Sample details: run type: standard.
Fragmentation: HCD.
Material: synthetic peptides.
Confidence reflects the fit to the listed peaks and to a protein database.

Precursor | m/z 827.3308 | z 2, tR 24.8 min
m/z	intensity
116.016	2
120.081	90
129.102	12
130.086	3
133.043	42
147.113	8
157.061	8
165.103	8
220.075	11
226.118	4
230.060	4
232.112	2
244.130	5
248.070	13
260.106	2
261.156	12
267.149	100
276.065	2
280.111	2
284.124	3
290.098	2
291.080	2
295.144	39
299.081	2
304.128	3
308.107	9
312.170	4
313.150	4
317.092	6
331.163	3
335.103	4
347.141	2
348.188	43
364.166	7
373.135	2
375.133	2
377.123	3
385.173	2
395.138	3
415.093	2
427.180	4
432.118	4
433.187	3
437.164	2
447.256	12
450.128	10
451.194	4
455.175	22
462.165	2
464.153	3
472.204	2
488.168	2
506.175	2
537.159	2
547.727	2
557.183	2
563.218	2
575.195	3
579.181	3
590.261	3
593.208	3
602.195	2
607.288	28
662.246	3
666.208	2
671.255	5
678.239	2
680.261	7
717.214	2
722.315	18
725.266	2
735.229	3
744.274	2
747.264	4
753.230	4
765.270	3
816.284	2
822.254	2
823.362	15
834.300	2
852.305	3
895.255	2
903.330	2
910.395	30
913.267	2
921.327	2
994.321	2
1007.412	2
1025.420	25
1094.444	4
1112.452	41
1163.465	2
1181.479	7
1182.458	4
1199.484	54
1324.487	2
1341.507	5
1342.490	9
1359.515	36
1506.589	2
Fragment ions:
147.113  y1 +K
261.156  y2 +N
348.188  y3 +S
447.256  y4 +V
607.288  y5 +C[Carbamidomethyl]
722.315  y6 +D
823.362  y7 +T
910.395  y8 +S
1025.420  y9 +D
1112.452  y10 +S
1199.484  y11 +S
1359.515  y12 +C[Carbamidomethyl]
680.261  y12(2+)
1506.589  y13 +F
295.144  b2 +FF
455.175  b3 +C[Carbamidomethyl]
129.102  y1-H2O
130.086  y1-NH3
244.130  y2-NH3
331.163  y3-NH3
590.261  y5-NH3
1007.412  y9-H2O
1094.444  y10-H2O
547.727  y10-H2O(2+)
1181.479  y11-H2O
1182.458  y11-NH3
1341.507  y12-H2O
1342.490  y12-NH3
671.255  y12-H2O(2+)
437.164  b3-H2O
267.149  a2
427.180  a3
220.075  internal C[Carbamidomethyl]S-CO
230.060  internal C[Carbamidomethyl]S-H2O
232.112  internal C[Carbamidomethyl]V-CO
248.070  internal C[Carbamidomethyl]S
260.106  internal C[Carbamidomethyl]V
276.065  internal DC[Carbamidomethyl]
280.111  internal FC[Carbamidomethyl]-CO
290.098  internal SSD
308.107  internal FC[Carbamidomethyl]
317.092  internal C[Carbamidomethyl]SS-H2O
335.103  internal C[Carbamidomethyl]SS
347.141  internal C[Carbamidomethyl]VS
375.133  internal DC[Carbamidomethyl]V
395.138  internal FC[Carbamidomethyl]S
450.128  internal C[Carbamidomethyl]SSD
462.165  internal DC[Carbamidomethyl]VS
120.081  immonium F
133.043  immonium C(cam)
Candidate: FFC[Carbamidomethyl]SSDSTDC[Carbamidomethyl]VSNK, probability 0.99
PTMs: carbamidomethylation on C3 and carbamidomethylation on C10; Molecular formula: C67H100N18O27S2; Theoretical neutral mass: 1652.6447 Da; Precursor mass error: +1.4 ppm; Bond coverage: 13 of 13